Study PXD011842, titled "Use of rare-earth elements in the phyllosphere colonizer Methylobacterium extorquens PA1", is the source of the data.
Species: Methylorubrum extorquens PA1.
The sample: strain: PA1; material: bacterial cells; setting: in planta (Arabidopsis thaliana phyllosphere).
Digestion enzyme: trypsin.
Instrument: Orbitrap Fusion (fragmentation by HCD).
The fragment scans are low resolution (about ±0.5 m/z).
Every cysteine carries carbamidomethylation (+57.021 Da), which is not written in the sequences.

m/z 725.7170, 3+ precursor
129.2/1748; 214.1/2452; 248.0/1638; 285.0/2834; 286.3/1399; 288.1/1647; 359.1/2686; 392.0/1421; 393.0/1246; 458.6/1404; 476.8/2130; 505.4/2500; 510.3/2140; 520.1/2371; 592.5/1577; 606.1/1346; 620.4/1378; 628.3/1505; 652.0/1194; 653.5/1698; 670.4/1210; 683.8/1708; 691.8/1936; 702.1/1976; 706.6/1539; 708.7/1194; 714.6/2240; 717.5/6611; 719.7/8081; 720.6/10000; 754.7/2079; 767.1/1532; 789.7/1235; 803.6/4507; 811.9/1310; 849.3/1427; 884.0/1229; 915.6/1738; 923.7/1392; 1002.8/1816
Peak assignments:
- y2 +TK, 248.0
- y4 +WA, 505.4
- y5 +N(+0.98), 620.4
- y8 +PVV, 915.6
- y11^2 +KFD, 653.5
- y12^2 +E, 717.5
- b4, 359.1
- b7 +VLV, 670.4
- y1-H2O, 129.2
- y8^2 or b5, 458.6
Rank 1: ATGEVLVAEKFDPVVN(+0.98)WATK
Estimated confidence: 0.98
PTMs: deamidation on N16
Formula: C100H155N23O31
Calculated monoisotopic mass: 2174.1259 Da
Intensity explained: 25%
Stretches of unproven order: A1-E4, V5-V7, K10-D12, P13-V15, W17-A18, T19-K20